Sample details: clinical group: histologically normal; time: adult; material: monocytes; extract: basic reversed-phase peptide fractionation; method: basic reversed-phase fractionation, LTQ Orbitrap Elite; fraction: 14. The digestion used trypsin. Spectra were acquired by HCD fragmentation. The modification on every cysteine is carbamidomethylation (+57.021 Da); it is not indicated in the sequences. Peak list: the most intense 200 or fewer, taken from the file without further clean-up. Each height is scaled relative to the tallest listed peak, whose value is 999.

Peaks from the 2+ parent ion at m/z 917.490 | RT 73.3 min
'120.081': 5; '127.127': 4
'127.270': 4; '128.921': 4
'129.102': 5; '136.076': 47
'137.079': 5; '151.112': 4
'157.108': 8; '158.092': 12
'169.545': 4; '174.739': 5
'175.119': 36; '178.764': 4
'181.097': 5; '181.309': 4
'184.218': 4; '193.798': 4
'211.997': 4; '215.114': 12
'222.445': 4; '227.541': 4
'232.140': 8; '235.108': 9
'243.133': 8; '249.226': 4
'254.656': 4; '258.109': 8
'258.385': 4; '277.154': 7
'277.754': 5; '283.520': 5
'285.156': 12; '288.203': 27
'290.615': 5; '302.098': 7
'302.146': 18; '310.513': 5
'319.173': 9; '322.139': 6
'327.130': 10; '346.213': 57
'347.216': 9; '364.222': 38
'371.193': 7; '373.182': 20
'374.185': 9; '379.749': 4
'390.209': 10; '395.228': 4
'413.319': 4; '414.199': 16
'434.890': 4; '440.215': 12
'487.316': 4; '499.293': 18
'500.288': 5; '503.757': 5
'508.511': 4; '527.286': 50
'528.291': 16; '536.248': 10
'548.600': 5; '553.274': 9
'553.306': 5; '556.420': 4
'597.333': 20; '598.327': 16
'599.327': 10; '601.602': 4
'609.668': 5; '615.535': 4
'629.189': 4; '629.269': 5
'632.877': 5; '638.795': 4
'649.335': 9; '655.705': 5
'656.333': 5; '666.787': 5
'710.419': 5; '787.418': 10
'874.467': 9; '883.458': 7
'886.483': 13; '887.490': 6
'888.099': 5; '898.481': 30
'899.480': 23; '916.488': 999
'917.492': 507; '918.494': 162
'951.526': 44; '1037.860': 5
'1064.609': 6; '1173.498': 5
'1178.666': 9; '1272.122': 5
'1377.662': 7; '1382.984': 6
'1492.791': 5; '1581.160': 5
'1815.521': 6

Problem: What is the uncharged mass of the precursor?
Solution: 1832.965 Da, i.e. (m/z − 1.00728) × 2.

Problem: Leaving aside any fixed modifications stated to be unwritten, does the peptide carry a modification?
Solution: Yes (carbamylation on the N-terminus).

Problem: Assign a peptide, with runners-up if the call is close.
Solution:
  (+43.01)-IQELENLPGSLPPDLR - 99%

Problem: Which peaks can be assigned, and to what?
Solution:
| m/z | ion |
|---|---|
| 129.102 | a1 |
| 157.108 | y1-H2O |
| 158.092 | y1-NH3 |
| 175.119 | y1 |
| 285.156 | b2 |
| 288.203 | y2 |
| 371.193 | internal QEL |
| 395.228 | internal SLPP |
| 414.199 | b3 |
| 500.288 | y4 |
| 527.286 | b4 |
| 528.291 | b4 iso1 |
| 597.333 | y5 |
| 656.333 | b5 |
| 710.419 | y6 |
| 883.458 | b7 |
| 917.492 | parent(2+) |
| 951.526 | y9 |
| 1064.609 | y10 |
| 1178.666 | y11 |